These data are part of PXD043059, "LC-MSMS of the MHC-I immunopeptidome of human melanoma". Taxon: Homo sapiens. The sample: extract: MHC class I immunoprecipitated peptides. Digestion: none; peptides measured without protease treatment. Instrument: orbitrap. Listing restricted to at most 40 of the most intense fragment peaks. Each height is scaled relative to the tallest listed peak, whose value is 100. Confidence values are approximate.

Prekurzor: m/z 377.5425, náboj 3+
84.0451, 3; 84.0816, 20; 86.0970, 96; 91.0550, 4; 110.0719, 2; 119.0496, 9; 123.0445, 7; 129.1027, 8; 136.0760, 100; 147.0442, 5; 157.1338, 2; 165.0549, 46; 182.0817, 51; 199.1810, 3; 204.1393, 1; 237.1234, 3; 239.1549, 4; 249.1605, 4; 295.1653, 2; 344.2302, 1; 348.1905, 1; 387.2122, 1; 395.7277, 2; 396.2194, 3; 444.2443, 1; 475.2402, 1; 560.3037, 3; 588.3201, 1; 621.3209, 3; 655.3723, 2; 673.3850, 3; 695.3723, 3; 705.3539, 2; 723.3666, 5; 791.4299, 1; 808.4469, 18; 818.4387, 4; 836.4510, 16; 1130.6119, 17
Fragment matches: 84.0816 (Imm-K-NH3) | 86.0970 (Imm-L/I) | 136.0760 (Imm-Y) | 182.0817 (y1+) | 295.1653 (y2+) | 344.2302 (b3+) | 560.3037 (b5+) | 695.3723 (a6+) | 705.3539 (b6-H2O+) | 723.3666 (b6+) | 818.4387 (b7-H2O+) | 836.4510 (b7+) | 1130.6119 (precursor+)
Suggested sequence: KSKDTYLLY, probability 0.99
PTMs: none
Theoretical neutral mass: 1129.6019 Da
Mass error: +3.3 ppm
Share of listed intensity explained: 70%
Bond coverage: 5 of 8
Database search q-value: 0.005
From protein: Translational activator of cytochrome c oxidase 1 (TACO1, Q9BSH4)
Location: 130-138
Measured neutral mass: 1129.606 Da